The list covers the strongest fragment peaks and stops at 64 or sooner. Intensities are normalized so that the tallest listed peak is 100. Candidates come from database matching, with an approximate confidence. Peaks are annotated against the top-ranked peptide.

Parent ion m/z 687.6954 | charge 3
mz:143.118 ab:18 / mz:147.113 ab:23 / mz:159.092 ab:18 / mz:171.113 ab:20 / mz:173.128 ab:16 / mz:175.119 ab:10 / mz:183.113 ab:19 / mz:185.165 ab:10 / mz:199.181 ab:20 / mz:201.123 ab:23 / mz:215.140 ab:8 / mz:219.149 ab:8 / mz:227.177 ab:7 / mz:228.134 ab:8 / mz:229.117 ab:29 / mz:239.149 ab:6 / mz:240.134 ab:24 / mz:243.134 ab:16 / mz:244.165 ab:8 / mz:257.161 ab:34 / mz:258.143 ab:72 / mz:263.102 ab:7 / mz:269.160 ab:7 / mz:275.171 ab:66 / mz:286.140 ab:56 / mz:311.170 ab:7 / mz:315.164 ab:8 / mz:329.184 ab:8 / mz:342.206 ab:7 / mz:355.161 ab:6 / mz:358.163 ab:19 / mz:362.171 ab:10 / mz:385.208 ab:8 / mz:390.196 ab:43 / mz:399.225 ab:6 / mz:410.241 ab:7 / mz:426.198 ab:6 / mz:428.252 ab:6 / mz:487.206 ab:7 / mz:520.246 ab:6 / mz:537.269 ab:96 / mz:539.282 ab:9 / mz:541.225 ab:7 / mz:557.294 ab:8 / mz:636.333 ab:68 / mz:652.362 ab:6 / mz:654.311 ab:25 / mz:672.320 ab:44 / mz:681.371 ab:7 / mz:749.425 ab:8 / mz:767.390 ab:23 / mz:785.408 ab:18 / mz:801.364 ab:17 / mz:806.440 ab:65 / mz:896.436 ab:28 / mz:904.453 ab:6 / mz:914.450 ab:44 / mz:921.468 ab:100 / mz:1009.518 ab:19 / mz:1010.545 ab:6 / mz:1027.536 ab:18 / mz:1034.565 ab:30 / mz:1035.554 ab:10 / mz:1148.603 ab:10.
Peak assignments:
* 147.113 = y1 +K
* 275.171 = y2 +Q
* 390.196 = y3 +D
* 537.269 = y4 +F
* 636.333 = y5 +V
* 749.425 = y6 +L
* 806.440 = y7 +G
* 921.468 = y8 +D
* 1034.565 = y9 +I
* 171.113 = b2 +LG
* 228.134 = b3 +G
* 329.184 = b4 +T
* 428.252 = b5 +V
* 557.294 = b6 +E
* 672.320 = b7 +D
* 785.408 = b8 +I
* 914.450 = b9 +E
* 1027.536 = b10 +L
* 257.161 = y2-18
* 258.143 = y2-17
* 520.246 = y4-17
* 904.453 = y8-17
* 311.170 = b4-18
* 410.241 = b5-18
* 539.282 = b6-18
* 654.311 = b7-18
* 767.390 = b8-18
* 896.436 = b9-18
* 1009.518 = b10-18
* 143.118 = a2
* 173.128 = internal-TV-28
* 183.113 = internal-TV-18
* 199.181 = internal-LI-28
* 201.123 = internal-TV
* 215.140 = internal-IE-28
* 227.177 = internal-LI
* 229.117 = internal-VE
* 243.134 = internal-IE
* 263.102 = internal-FD
* 286.140 = internal-IDG
* 315.164 = internal-GGTV
* 358.163 = internal-EDI
* 362.171 = internal-VFD
* 385.208 = internal-DGLV
* 399.225 = internal-LIDG
* 487.206 = internal-EDIE
Interpretation: LGGTVEDIELIDGLVFDQK, very high
Bonds covered: 17 of 18; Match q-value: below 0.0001; Source protein: T-complex protein 1 subunit delta (DPMN_101754, A0A9D4LKH8); Species: Dreissena polymorpha; Neutral mass: 2060.064 Da

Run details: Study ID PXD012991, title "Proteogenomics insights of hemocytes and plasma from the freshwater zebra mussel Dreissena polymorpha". The material is from Dreissena polymorpha. The peptides come from proteins digested with trypsin. The spectra were recorded on Q Exactive.